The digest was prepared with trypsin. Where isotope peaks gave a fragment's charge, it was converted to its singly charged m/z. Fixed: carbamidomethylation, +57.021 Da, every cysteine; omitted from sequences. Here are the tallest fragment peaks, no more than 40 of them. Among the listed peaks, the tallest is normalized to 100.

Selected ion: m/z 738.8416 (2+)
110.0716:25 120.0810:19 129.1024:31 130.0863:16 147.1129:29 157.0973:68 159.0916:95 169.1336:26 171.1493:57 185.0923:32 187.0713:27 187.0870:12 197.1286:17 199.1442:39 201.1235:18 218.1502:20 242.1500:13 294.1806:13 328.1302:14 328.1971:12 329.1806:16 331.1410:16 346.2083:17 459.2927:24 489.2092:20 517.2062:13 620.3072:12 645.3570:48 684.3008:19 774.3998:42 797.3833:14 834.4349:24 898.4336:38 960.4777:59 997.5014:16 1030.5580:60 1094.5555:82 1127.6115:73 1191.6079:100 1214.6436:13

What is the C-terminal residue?
Lysine, i.e. K.

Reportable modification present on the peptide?
No reportable modification.

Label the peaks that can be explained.
147.11: y1 | 218.15: y2 | 346.21: y3 | 459.29: y4 | 645.36: y6 | 774.40: y7 | 960.48: y8 | 187.07: b2 | 517.21: b5 | 129.10: y1-18 | 130.09: y1-17 | 201.12: y2-17 | 328.20: y3-18 | 329.18: y3-17 | 489.21: a5 | 331.14: int. SGW | 159.09: imm(W)

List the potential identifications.
- ADSGWWEGELQAK (confident, 99%)

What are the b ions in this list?
b2 and b5.

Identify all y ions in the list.
y1, y2, y3, y4, y6, y7 and y8.